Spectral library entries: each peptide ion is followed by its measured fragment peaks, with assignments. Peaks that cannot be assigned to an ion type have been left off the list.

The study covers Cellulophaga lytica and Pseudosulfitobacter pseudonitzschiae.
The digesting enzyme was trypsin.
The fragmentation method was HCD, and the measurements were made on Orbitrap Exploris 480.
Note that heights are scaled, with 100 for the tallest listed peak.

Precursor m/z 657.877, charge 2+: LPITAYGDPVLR
136.076 = 2 [imm. Y]; 173.092 = 2 [int(TA)]; 175.119 = 8 [y1]; 183.149 = 44 [a2]; 187.144 = 2 [int(IT-CO)]; 211.144 = 50 [b2]; 215.140 = 4 [int(IT)]; 294.181 = 7 [int(PIT-H2O)];
306.218 = 2 [b3-H2O]; 312.192 = 13 [int(PIT)]; 324.228 = 7 [b3]; 383.229 = 10 [int(PITA)]; 407.266 = 5 [b4-H2O]; 425.276 = 9 [b4]; 467.299 = 2 [y4-NH3]; 478.303 = 6 [b5-H2O];
484.325 = 77 [y4]; 546.294 = 4 [int(PITAY)]; 592.330 = 9 [y11-H2O++]; 599.356 = 3 [y5]; 601.332 = 25 [y11++]; 648.871 = 3 [prec-H2O++]; 819.437 = 50 [y7]; 831.423 = 5 [b8];
890.474 = 47 [y8]; 973.516 = 2 [y9-H2O]; 991.522 = 100 [y9]; 1104.605 = 38 [y10]; 1201.658 = 7 [y11]
Conf.: 99%

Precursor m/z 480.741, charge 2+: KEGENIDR
101.107 = 8 [a1]; 112.086 = 2 [imm. R-NH3]; 158.092 = 3 [y1-NH3]; 175.119 = 26 [y1]; 240.134 = 11 [b2-H2O]; 241.117 = 4 [b2-NH3]; 258.143 = 5 [b2]; 290.146 = 3 [y2];
298.143 = 2 [b3-NH3]; 403.229 = 4 [y3]; 472.230 = 37 [prec-NH3++]; 517.269 = 8 [y4]; 703.338 = 76 [y6]; 786.363 = 7 [b7]; 814.367 = 9 [y7-H2O]; 832.385 = 100 [y7]
Conf.: 99%

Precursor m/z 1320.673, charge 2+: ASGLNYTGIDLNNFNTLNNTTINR
175.119 = 34 [y1]; 262.120 = 16 [int(NF)]; 289.162 = 59 [y2]; 402.245 = 27 [y3]; 426.199 = 21 [b5-NH3]; 443.223 = 20 [b5]; 503.293 = 45 [y4]; 589.264 = 21 [b6-NH3];
604.348 = 26 [y5]; 606.287 = 27 [b6]; 689.325 = 19 [b7-H2O]; 690.314 = 21 [b7-NH3]; 707.331 = 19 [b7]; 718.387 = 47 [y6]; 746.351 = 18 [b8-H2O]; 747.333 = 15 [b8-NH3];
832.428 = 100 [y7]; 859.427 = 14 [b9-H2O]; 860.423 = 17 [b9-NH3]; 877.453 = 21 [b9]; 945.514 = 44 [y8]; 1046.560 = 51 [y9]; 1160.601 = 59 [y10]; 1307.673 = 38 [y11];
1312.145 = 14 [prec-NH3++]; 1421.707 = 40 [y12]; 1535.761 = 47 [y13]; 1648.832 = 23 [y14]; 1763.882 = 48 [y15]; 1933.979 = 27 [y17]; 2035.047 = 13 [y18]
Conf.: 90%

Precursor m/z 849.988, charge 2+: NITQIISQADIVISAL
131.081 = 25 [int(SA-CO)]; 159.077 = 58 [int(SA)]; 200.141 = 68 [a2]; 203.140 = 26 [y2]; 228.135 = 60 [b2]; 290.174 = 21 [y3]; 402.163 = 34 [int(SQAD)]; 457.237 = 41 [b4];
553.297 = 18 [b5-NH3]; 570.323 = 97 [b5]; 683.404 = 91 [b6]; 898.487 = 37 [b8]; 969.529 = 36 [b9]; 1084.570 = 100 [b10]; 1197.653 = 51 [b11]
Conf.: 99%